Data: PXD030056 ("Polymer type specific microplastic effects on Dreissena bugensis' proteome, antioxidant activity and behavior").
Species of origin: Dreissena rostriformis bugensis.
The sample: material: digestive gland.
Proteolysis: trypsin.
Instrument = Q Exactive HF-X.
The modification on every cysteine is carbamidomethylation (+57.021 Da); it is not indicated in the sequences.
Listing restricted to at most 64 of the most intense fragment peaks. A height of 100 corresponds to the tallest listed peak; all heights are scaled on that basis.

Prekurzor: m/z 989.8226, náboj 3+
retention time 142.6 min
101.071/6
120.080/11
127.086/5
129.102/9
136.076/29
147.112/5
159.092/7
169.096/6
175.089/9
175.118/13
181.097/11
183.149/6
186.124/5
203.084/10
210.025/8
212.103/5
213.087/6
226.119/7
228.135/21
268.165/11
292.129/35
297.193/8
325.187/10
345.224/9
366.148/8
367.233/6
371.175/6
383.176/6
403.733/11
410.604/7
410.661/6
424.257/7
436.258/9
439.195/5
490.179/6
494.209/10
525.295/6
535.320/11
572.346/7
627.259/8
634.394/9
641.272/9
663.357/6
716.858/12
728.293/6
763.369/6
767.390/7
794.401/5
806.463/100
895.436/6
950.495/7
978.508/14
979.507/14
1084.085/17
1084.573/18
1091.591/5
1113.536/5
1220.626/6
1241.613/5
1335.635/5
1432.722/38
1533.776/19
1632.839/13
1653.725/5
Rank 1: AM(ox)FQFCPLGPAVVTPDELGDPHNLGLR [99%]
Modifications: oxidation on M2; Precursor error: +1.4 ppm; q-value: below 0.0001; Measured neutral mass: 2966.446 Da; Order not fixed by the main ion series: A1-F3, P7-G9, P10-V12, P15-D16, G19-D20, P21-H22, N23-L24, G25-L26
Peak annotations:
101.071/6 Q immonium
120.080/11 F immonium
127.086/5 none
129.102/9 none
136.076/29 none
147.112/5 none
159.092/7 none
169.096/6 internal-PA
175.089/9 none
175.118/13 y1
181.097/11 none
183.149/6 none
186.124/5 none
203.084/10 none
210.025/8 none
212.103/5 none
213.087/6 internal-PD
226.119/7 internal-GPA
228.135/21 internal-NL
268.165/11 internal-PLG
292.129/35 none
297.193/8 none
325.187/10 internal-GPAV
345.224/9 y3
366.148/8 b3
367.233/6 internal-PAVV
371.175/6 internal-CPL
383.176/6 none
403.733/11 y7^2
410.604/7 none
410.661/6 none
424.257/7 none
436.258/9 internal-PLGPA
439.195/5 none
490.179/6 none
494.209/10 b4
525.295/6 none
535.320/11 internal-PLGPAV
572.346/7 y5
627.259/8 internal-PDELGD
634.394/9 none
641.272/9 b5
663.357/6 none
716.858/12 y13^2
728.293/6 none
763.369/6 none
767.390/7 y14^2
794.401/5 none
806.463/100 y7
895.436/6 none
950.495/7 y18^2
978.508/14 y9
979.507/14 y9+i
1084.085/17 y21^2
1084.573/18 none
1091.591/5 y10
1113.536/5 none
1220.626/6 y11
1241.613/5 none
1335.635/5 b12
1432.722/38 y13
1533.776/19 y14
1632.839/13 y15
1653.725/5 none